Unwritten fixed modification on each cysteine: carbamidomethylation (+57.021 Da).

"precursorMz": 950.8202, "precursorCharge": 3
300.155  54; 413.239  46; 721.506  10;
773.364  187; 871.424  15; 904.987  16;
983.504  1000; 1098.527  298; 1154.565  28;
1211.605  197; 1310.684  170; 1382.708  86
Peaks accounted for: y7 773.364; y9 983.504; y10 1098.527; y11 1211.605; y12 1310.684; b3 300.155; b4 413.239
Possible sequences: {"DAILLASQDINEWAVIDPLPSYGHGR": "fairly high, 90%"}
Mass error: +1.4 ppm | Intensity explained: 93% | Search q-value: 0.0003 | Observed mass: 2849.439 Da

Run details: The proteins had been digested by trypsin. The mass spectrometer used for acquisition was Q Exactive.